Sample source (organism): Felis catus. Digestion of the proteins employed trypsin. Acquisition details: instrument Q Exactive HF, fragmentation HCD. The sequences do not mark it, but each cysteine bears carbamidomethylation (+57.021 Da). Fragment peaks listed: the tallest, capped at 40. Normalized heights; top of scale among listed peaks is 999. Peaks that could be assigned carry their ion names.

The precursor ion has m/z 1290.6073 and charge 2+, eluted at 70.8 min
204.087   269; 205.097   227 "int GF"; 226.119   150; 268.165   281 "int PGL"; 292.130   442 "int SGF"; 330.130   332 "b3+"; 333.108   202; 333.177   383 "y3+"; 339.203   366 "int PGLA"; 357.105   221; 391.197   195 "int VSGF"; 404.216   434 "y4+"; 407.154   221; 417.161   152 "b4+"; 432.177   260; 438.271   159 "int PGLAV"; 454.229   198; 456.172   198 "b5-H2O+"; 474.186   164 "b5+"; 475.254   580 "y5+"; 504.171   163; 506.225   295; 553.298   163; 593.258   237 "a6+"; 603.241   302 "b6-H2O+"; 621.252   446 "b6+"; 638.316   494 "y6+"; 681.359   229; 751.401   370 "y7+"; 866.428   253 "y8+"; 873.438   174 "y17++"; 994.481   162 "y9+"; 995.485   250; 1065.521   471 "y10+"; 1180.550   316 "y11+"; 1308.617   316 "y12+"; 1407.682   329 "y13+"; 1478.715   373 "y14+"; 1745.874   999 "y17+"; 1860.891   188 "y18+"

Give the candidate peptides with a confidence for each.
DDVSGFVDPGLAVQDAQDLYAAGEK (99%)

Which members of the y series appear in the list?
y3, y4, y5, y6, y7, y8, y9, y10, y11, y12, y13, y14, y17 and y18.

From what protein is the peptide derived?
Annexin (LOC101087010, A0ABI7WPZ0), residues 168 to 192.

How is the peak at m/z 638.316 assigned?
m/z 638.316 is y6+: the last 6 residues (YAAGEK), charge 1+.